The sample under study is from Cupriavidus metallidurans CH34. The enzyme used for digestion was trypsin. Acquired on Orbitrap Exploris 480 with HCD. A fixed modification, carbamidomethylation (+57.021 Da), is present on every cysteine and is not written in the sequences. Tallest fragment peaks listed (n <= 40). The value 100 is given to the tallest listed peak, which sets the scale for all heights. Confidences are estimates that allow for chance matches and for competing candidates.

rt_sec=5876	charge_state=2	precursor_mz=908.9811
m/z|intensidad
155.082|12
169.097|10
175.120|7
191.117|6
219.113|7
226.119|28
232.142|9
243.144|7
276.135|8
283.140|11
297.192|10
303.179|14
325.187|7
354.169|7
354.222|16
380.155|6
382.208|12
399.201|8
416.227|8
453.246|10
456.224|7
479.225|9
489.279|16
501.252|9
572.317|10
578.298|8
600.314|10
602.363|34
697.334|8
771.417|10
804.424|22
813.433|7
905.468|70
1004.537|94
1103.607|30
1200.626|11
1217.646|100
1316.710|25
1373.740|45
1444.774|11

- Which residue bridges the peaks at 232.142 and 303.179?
  The gap is 71.037, which matches alanine (A), residue mass 71.037.

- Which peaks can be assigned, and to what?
  - y1, 175.120
- y2, 232.142
- y3, 303.179
- y5, 489.279
- y6, 602.363
- y8, 804.424
- y9, 905.468
- y9(2+), 453.246
- y10, 1004.537
- y11, 1103.607
- y12, 1217.646
- y13, 1316.710
- y14, 1373.740
- y15, 1444.774
- y16(2+), 771.417
- b2, 219.113
- b3, 276.135
- b6, 501.252
- b7, 600.314
- b9, 813.433
- y12-17, 1200.626
- b8-17, 697.334
- a2, 191.117
- a7, 572.317
- internal GP, 155.082
- internal PA, 169.097
- internal AGP, 226.119
- internal GPAG, 283.140
- internal PAGV, 325.187

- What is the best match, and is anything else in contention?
  FAGPAGVNVVTSDISVAGR [99%]